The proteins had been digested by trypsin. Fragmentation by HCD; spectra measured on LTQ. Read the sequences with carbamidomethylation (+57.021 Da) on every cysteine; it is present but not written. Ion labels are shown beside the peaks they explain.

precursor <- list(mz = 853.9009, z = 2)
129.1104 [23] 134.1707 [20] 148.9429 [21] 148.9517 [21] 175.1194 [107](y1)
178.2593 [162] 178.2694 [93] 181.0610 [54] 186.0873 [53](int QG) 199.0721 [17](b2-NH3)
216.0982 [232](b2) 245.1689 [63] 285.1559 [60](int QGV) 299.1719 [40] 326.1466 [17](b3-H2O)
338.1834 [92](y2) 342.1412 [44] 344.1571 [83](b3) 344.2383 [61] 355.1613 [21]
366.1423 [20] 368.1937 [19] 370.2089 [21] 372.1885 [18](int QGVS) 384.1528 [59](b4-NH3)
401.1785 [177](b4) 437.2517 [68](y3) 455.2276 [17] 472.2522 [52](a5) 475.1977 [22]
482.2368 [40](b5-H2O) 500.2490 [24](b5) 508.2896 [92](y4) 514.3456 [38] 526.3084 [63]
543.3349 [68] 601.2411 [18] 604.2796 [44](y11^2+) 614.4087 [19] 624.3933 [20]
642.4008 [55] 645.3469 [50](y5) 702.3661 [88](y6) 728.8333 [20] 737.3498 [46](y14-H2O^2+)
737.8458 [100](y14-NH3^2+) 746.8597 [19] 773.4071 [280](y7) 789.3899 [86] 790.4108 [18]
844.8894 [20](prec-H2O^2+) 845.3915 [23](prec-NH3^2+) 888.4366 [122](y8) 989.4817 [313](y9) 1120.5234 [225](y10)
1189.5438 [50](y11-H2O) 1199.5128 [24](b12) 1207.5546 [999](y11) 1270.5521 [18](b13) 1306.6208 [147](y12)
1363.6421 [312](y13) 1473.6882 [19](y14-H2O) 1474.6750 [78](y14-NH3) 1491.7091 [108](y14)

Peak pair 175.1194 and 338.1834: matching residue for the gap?
Here the gap is 163.0640, a match for tyrosine (Y) with its residue mass of 163.0633.

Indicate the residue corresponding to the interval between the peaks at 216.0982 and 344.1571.
That is a gap of 128.0589, so it matches glutamine (Q) (residue mass 128.0586).

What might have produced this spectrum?
SQQGVSMTDAGHAVYR
Conf.: firm, 99%

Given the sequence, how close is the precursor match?
Against the calculated m/z of 853.8994, the error is +1.8 ppm.